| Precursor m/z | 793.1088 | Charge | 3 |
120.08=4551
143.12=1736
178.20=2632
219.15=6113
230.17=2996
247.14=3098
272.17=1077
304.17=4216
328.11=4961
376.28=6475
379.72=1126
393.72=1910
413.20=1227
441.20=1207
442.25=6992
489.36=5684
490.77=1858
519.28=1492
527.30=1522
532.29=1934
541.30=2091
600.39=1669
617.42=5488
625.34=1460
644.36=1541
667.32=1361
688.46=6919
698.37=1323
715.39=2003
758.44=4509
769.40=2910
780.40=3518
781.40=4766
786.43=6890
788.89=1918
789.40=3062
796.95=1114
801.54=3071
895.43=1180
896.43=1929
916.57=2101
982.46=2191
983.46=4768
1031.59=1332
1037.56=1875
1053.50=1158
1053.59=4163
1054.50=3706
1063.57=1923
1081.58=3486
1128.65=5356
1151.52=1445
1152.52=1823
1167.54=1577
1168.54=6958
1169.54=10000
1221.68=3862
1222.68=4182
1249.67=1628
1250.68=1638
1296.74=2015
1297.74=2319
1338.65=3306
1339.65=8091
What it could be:
* [TMT6plex]-REEAAPPTPAPDDLAQLK[TMT6plex] | 99%
Molecular formula: C99[13C]8H175N25[15N]2O33; Monoisotopic mass: 2376.3055 Da; Precursor error: -0.4 ppm; Share of listed intensity explained: 56%; Bond coverage: 14 of 17; Taxon: Mus musculus; Stretches of unproven order: R1-E3, P9-A10
Assignments: b6++ at 442.25, y4 at 688.46, b5 at 786.43, y1 at 376.28, y2 at 489.36, y3 at 617.42, y8 at 1128.65, int. PDD at 328.11, a5 at 758.44, a10 isotope at 1222.68, a8 at 1053.59, a10 at 1221.68, b8 at 1081.58, y5 at 801.54, b13++ isotope at 789.40, whole tag at 230.17, b5-NH3 at 769.40, y10 isotope at 1297.74, y6 at 916.57, b8++ at 541.30, y10 at 1296.74, b4 at 715.39, b8-H2O++ at 532.29, b8-H2O at 1063.57, b13++ at 788.89, b5++ at 393.72, b7++ at 490.77, y3-NH3 at 600.39, b10 isotope at 1250.68, b10 at 1249.67, b3 at 644.36, b10++ at 625.34, y7 at 1031.59, b4-NH3 at 698.37, int. PDDL at 441.20

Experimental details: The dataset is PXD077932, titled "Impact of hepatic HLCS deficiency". Taxon: Mus musculus. Sample conditions: run type: fraction series; material: liver; genotype: Hlcs floxed; time: 24 h fasted; tmt mix: eGFP-injected control and iCre-injected Hlcs liver knockout; fraction: 18. Protein cleavage by trypsin. Instrument used: Orbitrap Fusion Lumos. Fragmentation used: HCD.